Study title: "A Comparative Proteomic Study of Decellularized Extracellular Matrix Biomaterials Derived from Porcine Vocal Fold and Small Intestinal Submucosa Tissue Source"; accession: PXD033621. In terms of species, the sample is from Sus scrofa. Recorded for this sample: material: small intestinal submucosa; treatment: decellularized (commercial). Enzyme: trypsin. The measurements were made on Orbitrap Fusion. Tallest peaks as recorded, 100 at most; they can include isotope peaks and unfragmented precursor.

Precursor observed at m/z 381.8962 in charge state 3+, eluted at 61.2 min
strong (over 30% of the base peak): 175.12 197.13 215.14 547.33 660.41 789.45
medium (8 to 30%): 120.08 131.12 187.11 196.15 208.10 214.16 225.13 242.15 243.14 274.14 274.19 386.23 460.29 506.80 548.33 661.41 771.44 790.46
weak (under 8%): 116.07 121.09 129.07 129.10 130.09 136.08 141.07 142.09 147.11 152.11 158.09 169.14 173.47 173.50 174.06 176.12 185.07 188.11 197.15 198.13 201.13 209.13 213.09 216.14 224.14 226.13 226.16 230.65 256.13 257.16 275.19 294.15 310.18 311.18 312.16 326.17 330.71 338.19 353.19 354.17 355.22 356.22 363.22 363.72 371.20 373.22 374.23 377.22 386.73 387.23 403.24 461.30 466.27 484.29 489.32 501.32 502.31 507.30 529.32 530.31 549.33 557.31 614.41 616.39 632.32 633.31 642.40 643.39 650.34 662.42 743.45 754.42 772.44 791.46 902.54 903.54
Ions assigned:
158.09	y1-NH3
175.12	y1
176.12	y1 iso1
201.13	int(LS)
214.16	a2
215.14	int(LE-CO)
216.14	int(LE-CO) iso1
224.14	b2-H2O
225.13	b2-NH3
226.13	b2-NH3 iso1
230.65	y3²⁺
242.15	b2
243.14	int(LE)
256.13	int(SK(cm)-H2O)
257.16	y2-NH3
274.14	int(SK(cm))
274.19	y2
275.19	y2 iso1
330.71	y5²⁺
353.19	int(QLE-H2O)
356.22	int(LEL)
371.20	int(QLE)
386.23	y6-H2O²⁺
386.73	y6-H2O²⁺ iso1
387.23	int(LSK(cm))
460.29	y3
461.30	y3 iso1
466.27	b4-H2O
484.29	b4
506.80	y8-H2O²⁺
507.30	y8-H2O²⁺ iso1
529.32	y4-H2O
547.33	y4
548.33	y4 iso1
549.33	y4 iso2
642.40	y5-H2O
643.39	y5-NH3
660.41	y5
661.41	y5 iso1
662.42	y5 iso2
771.44	y6-H2O
772.44	y6-H2O iso1
789.45	y6
790.46	y6 iso1
791.46	y6 iso2
902.54	y7
903.54	y7 iso1
Peptide call: LQLELSK(cm)VR [leaning, 75%]; else something unlisted [doubtful, 25%]